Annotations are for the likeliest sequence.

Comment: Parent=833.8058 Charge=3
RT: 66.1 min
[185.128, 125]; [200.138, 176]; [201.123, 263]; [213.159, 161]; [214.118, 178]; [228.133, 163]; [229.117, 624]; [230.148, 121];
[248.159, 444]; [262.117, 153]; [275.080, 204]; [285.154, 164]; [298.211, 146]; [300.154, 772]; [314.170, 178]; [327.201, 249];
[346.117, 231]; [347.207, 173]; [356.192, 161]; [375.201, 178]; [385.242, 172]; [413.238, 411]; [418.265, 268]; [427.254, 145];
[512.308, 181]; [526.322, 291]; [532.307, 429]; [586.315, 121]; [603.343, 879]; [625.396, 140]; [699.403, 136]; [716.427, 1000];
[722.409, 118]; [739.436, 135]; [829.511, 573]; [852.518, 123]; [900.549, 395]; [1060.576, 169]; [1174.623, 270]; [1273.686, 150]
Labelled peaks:
  185.13 internal AI
  200.14 internal NI-CO
  201.12 a2
  213.16 internal LV
  214.12 internal VN
  228.13 internal NI
  229.12 b2
  230.15 y2-H2O
  248.16 y2
  262.12 internal FGG
  275.08 internal NC[Carbamidomethyl]
  285.15 internal NGI
  298.21 internal AIL
  300.15 b3
  314.17 internal EAI
  327.20 internal LVN
  346.12 internal NC[Carbamidomethyl]A
  356.19 internal IANG
  375.20 internal NIF
  385.24 a4
  413.24 b4
  418.27 y4
  427.25 internal EAIL
  526.32 b5
  532.31 y5
  586.32 y6-NH3
  603.34 y6
  625.40 b6
  699.40 y7-NH3
  716.43 y7
  739.44 b7
  829.51 y8
  852.52 b8
  900.55 y9
  1060.58 y10
  1174.62 y11
  1273.69 y12
Plausible peptides: {"VEAILVNIFGGIVNC[Carbamidomethyl]AIIANGITK": 0.99}
Modified residues: carbamidomethylation on C15
Chemical formula: C113H191N29O32S
Precursor error: +1.0 ppm
Share of listed intensity explained: 96%
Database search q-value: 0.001
Neutral mass: 2498.396 Da
Residues whose order the peaks leave open: V1-E2, F9-I12, G21-I22, T23-K24

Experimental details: Protein digestion was performed with trypsin. Ions fragmented via HCD.